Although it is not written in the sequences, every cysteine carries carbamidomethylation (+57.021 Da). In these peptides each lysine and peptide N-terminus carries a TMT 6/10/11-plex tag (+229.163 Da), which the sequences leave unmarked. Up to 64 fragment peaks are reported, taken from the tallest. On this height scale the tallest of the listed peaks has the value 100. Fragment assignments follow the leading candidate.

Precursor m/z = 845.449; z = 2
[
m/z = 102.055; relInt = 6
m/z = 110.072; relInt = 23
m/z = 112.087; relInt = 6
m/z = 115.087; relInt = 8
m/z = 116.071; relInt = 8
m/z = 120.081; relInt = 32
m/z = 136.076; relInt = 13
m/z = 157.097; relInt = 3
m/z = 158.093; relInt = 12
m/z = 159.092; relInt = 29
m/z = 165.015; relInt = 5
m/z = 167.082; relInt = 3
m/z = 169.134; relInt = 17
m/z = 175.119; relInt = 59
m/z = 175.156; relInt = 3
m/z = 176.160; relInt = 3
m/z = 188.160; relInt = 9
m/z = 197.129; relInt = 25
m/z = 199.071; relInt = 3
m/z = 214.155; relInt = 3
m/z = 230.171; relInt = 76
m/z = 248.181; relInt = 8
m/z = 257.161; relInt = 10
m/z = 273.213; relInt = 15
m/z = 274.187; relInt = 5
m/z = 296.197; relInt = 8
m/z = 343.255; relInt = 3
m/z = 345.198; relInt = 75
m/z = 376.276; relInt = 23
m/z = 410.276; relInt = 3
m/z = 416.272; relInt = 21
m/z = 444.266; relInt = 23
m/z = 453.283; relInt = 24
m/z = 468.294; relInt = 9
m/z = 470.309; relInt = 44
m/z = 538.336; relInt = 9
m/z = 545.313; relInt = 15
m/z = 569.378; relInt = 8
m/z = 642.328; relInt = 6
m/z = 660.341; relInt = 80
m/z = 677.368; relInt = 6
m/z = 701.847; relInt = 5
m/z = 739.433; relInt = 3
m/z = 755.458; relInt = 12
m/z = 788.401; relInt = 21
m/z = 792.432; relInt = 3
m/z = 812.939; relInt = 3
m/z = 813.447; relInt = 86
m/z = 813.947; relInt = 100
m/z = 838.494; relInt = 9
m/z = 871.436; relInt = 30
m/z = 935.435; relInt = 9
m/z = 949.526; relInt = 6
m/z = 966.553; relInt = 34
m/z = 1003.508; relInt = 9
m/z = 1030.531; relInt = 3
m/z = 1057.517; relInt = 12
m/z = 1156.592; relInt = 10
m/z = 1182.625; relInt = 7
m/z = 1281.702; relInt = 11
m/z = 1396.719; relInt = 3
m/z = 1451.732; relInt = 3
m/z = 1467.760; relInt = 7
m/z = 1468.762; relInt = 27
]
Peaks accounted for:
  175.119 y1
  274.187 y2
  470.309 y4
  569.378 y5
  755.458 y6
  345.198 b1
  444.266 b2
  545.313 b3
  660.341 b4
  788.401 b5
  935.435 b6
  158.093 y1-NH3
  257.161 y2-NH3
  453.283 y4-NH3
  838.494 y7-CH4SO
  966.553 y8-CH4SO
  1182.625 y10-CH4SO
  1281.702 y11-CH4SO
  642.328 b4-H2O
  871.436 b6-CH4SO
  1057.517 b7-CH4SO
  1156.592 b8-CH4SO
  416.272 a2
  813.447 precursor-CH4SO^2
  296.197 internal VPV
  112.087 Imm-R-NH3
  159.092 Imm-W
  230.171 intact tag
  813.947 precursor-CH4SO^2 M+1
Top hit: DVTDQM[Oxidation]WVPVVR - high, 99%
PTMs: oxidation on M6 | Elemental formula: C72[13C]4H121N18[15N]O22S | Theoretical neutral mass: 1688.8759 Da | Cleavages seen: 10 of 11 | Protein: Phosphoglycerate mutase 2 (Pgam2, O70250) | Location: 72-83 | Stretches of unproven order: P9-V10

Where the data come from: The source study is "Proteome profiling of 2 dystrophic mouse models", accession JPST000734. Species sampled: Mus musculus. Digestion: trypsin. Instrument: Q Exactive (fragmentation by HCD).